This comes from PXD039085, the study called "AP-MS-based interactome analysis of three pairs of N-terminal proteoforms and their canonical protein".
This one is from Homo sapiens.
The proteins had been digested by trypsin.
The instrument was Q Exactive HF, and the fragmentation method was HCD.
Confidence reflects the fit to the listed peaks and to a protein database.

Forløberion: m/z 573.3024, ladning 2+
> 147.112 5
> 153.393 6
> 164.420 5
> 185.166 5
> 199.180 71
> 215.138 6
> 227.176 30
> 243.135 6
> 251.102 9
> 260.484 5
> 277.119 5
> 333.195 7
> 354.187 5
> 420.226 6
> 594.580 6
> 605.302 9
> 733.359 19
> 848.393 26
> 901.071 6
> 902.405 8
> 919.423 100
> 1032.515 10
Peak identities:
mz,ion
147.11,y1
333.20,y2
420.23,y3
605.30,y5
733.36,y6
848.39,y7
919.42,y8
1032.52,y9
227.18,b2
902.41,y8-NH3
199.18,a2
Best candidate: LLADQGQSWK
Confidence in the match: very strong
Mods: none
Molecular formula: C51H80N14O16
Monoisotopic mass: 1144.5877 Da
Mass error: +2.2 ppm
Protein match: Glutathione S-transferase P (GSTP1, P09211)
Species: Homo sapiens
Cleavage: one end was not made by the enzyme
Order not shown by the fragments: G6-Q7